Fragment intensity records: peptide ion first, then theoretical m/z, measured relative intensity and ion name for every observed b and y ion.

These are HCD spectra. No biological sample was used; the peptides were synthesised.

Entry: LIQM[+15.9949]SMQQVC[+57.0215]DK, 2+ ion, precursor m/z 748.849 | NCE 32
147.113 <170> = y_1
227.175 <270> = b_2
262.140 <270> = y_2
355.234 <290> = b_3
389.182 <50> = y_6²⁺
422.170 <999> = y_3
454.702 <20> = y_7²⁺
498.218 <10> = y_8²⁺
502.269 <70> = b_4
521.239 <500> = y_4
571.736 <20> = y_9²⁺
589.301 <30> = b_5
635.765 <140> = y_10²⁺
649.297 <340> = y_5
692.307 <30> = y_11²⁺
720.342 <30> = b_6
777.356 <310> = y_6
848.400 <20> = b_7
908.396 <240> = y_7
976.459 <20> = b_8
995.428 <609> = y_8
1142.464 <330> = y_9
1270.522 <160> = y_10

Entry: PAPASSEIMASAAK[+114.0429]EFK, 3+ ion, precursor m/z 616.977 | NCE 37
147.113 <490> = y_1
169.097 <699> = b_2
294.181 <270> = y_2
337.187 <140> = b_4
404.222 <80> = y_6²⁺
423.224 <210> = y_3
424.219 <160> = b_5
511.251 <120> = b_6
640.294 <999> = b_7
665.362 <579> = y_4
736.399 <709> = y_5
753.378 <699> = b_8
807.436 <390> = y_6
894.468 <999> = y_7
965.505 <769> = y_8
1096.546 <370> = y_9
1209.630 <110> = y_10

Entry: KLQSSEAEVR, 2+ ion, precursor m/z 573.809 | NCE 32
175.119 <120> = y_1
242.186 <100> = b_2
274.187 <350> = y_2
370.245 <100> = b_3
403.230 <30> = y_3
453.220 <20> = y_8²⁺
457.277 <20> = b_4
474.267 <130> = y_4
603.310 <80> = y_5
673.352 <20> = b_6
690.342 <210> = y_6
744.389 <20> = b_7
777.374 <669> = y_7
873.431 <100> = b_8
905.432 <999> = y_8
972.500 <10> = b_9
1018.516 <669> = y_9

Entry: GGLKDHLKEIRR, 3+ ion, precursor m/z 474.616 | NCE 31
115.050 <34> = b_2
175.119 <423> = y_1
222.656 <423> = y_3²⁺
228.134 <34> = b_3
287.177 <34> = y_4²⁺
351.224 <135> = y_5²⁺
407.767 <135> = y_6²⁺
425.251 <51> = b_8²⁺
444.304 <34> = y_3
471.256 <186> = b_5
476.296 <999> = y_7²⁺
489.772 <51> = b_9²⁺
533.809 <931> = y_8²⁺
573.347 <102> = y_4
597.857 <847> = y_9²⁺
608.315 <102> = b_6
624.365 <169> = b_11²⁺
654.399 <85> = y_10²⁺
701.442 <68> = y_5
721.399 <68> = b_7
978.537 <51> = b_9

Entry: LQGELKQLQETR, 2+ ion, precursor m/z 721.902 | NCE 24
175.119 <91> = y_1
242.150 <472> = b_2
276.167 <490> = y_2
299.171 <73> = b_3
405.209 <109> = y_3
428.214 <345> = b_4
533.268 <254> = y_4
541.298 <182> = b_5
601.330 <999> = y_10²⁺
646.352 <327> = y_5
665.360 <490> = y_11²⁺
669.393 <109> = b_6
774.410 <799> = y_6
797.452 <127> = b_7
902.505 <581> = y_7
910.536 <200> = b_8
1015.589 <545> = y_8
1038.594 <200> = b_9
1167.637 <291> = b_10
1201.654 <854> = y_10

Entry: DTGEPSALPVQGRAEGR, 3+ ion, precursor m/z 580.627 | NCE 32
217.082 <60> = b_2
232.140 <40> = y_2
274.103 <30> = b_3
403.146 <30> = b_4
485.265 <130> = y_9²⁺
541.807 <40> = y_10²⁺
577.325 <60> = y_11²⁺
620.841 <120> = y_12²⁺
669.368 <999> = y_13²⁺
733.889 <20> = y_14²⁺
762.400 <120> = y_15²⁺
969.522 <20> = y_9

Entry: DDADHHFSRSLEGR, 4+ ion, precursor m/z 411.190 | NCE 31
175.119 <40> = y_1
231.061 <180> = b_2
232.140 <200> = y_2
302.098 <20> = b_3
317.838 <20> = y_8³⁺
359.204 <30> = y_6²⁺
361.183 <70> = y_3
363.525 <290> = y_9³⁺
402.720 <240> = y_7²⁺
409.211 <869> = y_10³⁺
447.553 <260> = y_11³⁺
471.232 <460> = y_12³⁺
474.267 <50> = y_4
476.254 <829> = y_8²⁺
509.575 <300> = y_13³⁺
544.783 <999> = y_9²⁺
561.299 <90> = y_5
613.313 <170> = y_10²⁺
670.826 <70> = y_11²⁺

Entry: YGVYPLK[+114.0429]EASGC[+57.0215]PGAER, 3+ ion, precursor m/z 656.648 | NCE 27
175.119 <100> = y_1
221.092 <220> = b_2
265.140 <80> = y_5²⁺
304.162 <20> = y_2
320.160 <360> = b_3
375.199 <20> = y_3
432.220 <30> = y_4
483.224 <70> = b_4
529.273 <430> = y_5
638.291 <140> = y_11²⁺
689.304 <40> = y_6
693.361 <40> = b_6
694.833 <70> = y_12²⁺
743.359 <999> = y_13²⁺
746.325 <170> = y_7
824.891 <559> = y_14²⁺
833.357 <290> = y_8
874.425 <40> = y_15²⁺
902.936 <80> = y_16²⁺
904.394 <190> = y_9
1033.437 <200> = y_10
1064.541 <30> = b_8
1275.575 <40> = y_11

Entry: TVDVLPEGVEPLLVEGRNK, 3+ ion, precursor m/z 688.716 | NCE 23
201.123 <130> = b_2
316.150 <110> = b_3
415.219 <150> = b_4
528.303 <120> = b_5
655.875 <20> = y_12²⁺
768.923 <999> = y_14²⁺
825.465 <240> = y_15²⁺
874.999 <70> = y_16²⁺
932.512 <450> = y_17²⁺
1025.610 <20> = y_9

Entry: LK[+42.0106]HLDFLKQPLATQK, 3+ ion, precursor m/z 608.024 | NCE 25
147.113 <60> = y_1
275.171 <10> = y_2
284.197 <240> = b_2
329.200 <90> = y_6²⁺
376.219 <50> = y_3
398.721 <10> = b_6²⁺
421.256 <90> = b_3
447.256 <50> = y_4
457.277 <70> = y_8²⁺
513.819 <10> = y_9²⁺
519.311 <20> = b_8²⁺
534.340 <20> = b_4
560.340 <30> = y_5
583.340 <320> = b_9²⁺
587.353 <130> = y_10²⁺
631.866 <20> = b_10²⁺
644.867 <40> = y_11²⁺
649.367 <70> = b_5
657.393 <679> = y_6
701.409 <150> = y_12²⁺
723.927 <20> = b_12²⁺
769.938 <999> = y_13²⁺
774.451 <40> = b_13²⁺
785.452 <140> = y_7
796.435 <100> = b_6
854.991 <80> = y_14²⁺
909.519 <270> = b_7
913.547 <60> = y_8
1037.614 <140> = b_8
1165.673 <20> = b_9

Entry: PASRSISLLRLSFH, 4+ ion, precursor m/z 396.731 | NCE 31
156.077 <599> = y_1
169.097 <20> = b_2
206.619 <20> = b_4²⁺
250.135 <10> = b_5²⁺
303.145 <40> = y_2
350.193 <20> = b_7²⁺
361.221 <10> = b_10³⁺
386.727 <20> = y_6²⁺
390.177 <30> = y_3
406.735 <10> = b_8²⁺
427.926 <30> = b_12³⁺
443.269 <20> = y_7²⁺
472.609 <220> = y_12³⁺
486.785 <60> = y_8²⁺
496.288 <999> = y_13³⁺
503.261 <30> = y_4
541.327 <20> = b_10²⁺
543.327 <20> = y_9²⁺
586.843 <30> = y_10²⁺
641.385 <80> = b_12²⁺
659.362 <10> = y_5
699.378 <10> = b_7
772.446 <20> = y_6
812.462 <10> = b_8
972.562 <10> = y_8